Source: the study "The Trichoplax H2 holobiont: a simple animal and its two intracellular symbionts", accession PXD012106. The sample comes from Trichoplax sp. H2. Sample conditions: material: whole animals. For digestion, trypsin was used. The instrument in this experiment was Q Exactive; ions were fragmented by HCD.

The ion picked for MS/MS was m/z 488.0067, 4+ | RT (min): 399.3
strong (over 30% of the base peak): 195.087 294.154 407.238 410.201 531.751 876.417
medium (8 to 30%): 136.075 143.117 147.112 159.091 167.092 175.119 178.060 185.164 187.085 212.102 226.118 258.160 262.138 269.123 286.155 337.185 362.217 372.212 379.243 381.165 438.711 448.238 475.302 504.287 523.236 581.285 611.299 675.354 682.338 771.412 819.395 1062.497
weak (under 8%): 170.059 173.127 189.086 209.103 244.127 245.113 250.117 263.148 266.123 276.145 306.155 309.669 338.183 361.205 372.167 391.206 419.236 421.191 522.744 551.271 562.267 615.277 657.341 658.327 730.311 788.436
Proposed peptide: GHVLPNGLVWGHAYSVDK (very high)
Molecular formula: C90H133N25O24; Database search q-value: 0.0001; Measured neutral mass: 1947.998 Da
Identified fragments:
- immonium Y, 136.075
- y1+, 147.112
- immonium W, 159.091
- a2+, 167.092
- b2+, 195.087
- int HA, 209.103
- int PN, 212.102
- y2-H2O+, 244.127
- y2-NH3+, 245.113
- int VW-CO, 258.160
- y2+, 262.138
- int GHA, 266.123
- int PNG, 269.123
- b3-H2O+, 276.145
- int VW, 286.155
- b3+, 294.154
- y5++, 306.155
- b6++, 309.669
- b7++, 338.183
- y3+, 361.205
- int HAY, 372.167
- a4+, 379.243
- int WGH, 381.165
- b4+, 407.238
- y7++, 410.201
- y8++, 438.711
- y4+, 448.238
- b5+, 504.287
- y9-H2O++, 522.744
- y9-NH3++, 523.236
- y9++, 531.751
- y10++, 581.285
- y5+, 611.299
- b7-H2O+, 657.341
- b7-NH3+, 658.327
- b7+, 675.354
- y6+, 682.338
- b8-NH3+, 771.412
- b8+, 788.436
- y7+, 819.395
- y8+, 876.417
- y9+, 1062.497